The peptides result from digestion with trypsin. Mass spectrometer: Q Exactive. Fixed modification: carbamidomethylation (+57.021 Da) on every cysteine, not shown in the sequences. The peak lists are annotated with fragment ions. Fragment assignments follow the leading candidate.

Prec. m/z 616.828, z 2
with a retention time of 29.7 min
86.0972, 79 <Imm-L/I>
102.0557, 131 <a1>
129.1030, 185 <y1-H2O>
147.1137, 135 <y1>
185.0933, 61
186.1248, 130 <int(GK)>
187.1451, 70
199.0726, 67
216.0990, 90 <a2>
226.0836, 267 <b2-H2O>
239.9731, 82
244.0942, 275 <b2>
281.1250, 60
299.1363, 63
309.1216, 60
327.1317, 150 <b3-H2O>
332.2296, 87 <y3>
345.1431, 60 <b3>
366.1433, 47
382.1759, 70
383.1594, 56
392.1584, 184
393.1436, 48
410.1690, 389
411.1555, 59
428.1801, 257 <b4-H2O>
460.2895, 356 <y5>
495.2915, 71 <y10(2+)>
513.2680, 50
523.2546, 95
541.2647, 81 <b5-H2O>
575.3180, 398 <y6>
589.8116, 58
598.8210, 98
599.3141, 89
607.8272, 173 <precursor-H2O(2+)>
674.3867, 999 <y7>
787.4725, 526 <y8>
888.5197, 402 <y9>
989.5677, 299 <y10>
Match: ENTTIVDGAGKK - near certain
Modified residues: none
Intensity explained: 75%
Bonds covered: 8 of 11
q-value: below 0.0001
Residues the ladder does not order: E1-N2, G8-A9, G10-K11